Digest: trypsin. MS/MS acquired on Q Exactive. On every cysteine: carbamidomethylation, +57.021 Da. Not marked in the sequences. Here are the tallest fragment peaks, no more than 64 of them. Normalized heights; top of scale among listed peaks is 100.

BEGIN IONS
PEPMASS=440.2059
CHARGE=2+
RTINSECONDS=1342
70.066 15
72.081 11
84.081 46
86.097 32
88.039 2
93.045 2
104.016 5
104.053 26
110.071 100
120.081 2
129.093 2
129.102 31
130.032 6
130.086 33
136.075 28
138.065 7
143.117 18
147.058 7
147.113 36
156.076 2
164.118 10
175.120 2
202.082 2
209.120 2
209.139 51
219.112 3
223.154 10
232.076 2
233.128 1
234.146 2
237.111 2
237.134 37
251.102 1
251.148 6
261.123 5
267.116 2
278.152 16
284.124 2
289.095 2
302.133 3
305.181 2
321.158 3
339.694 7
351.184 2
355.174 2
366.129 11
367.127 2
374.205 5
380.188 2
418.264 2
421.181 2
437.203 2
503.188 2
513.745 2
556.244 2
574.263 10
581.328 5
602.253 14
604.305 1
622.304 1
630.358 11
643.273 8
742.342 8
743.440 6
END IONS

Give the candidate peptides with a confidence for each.
HVSDYMK - 99%

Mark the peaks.
72.081  V immonium
84.081  K-NH3 immonium
88.039  D immonium
104.053  M immonium
110.071  H immonium
129.102  y1-H2O
130.086  y1-NH3
136.075  Y immonium
147.113  y1
209.139  a2
237.134  b2
261.123  y2-NH3
278.152  y2
284.124  internal VSD-H2O
302.133  internal VSD
366.129  internal SDY
421.181  b4-H2O
556.244  y4
574.263  a5
602.253  b5
643.273  y5
742.342  y6

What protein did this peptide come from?
RP-L5e (MEDL_49987, A0A8S3U208), residues 105 to 111.

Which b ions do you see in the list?
b2 and b5.

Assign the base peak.
Peak m/z 110.071 -> H immonium: the immonium ion of histidine.

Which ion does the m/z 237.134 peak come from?
That peak, m/z 237.134, is b2: the first 2 residues (HV), charge 1+.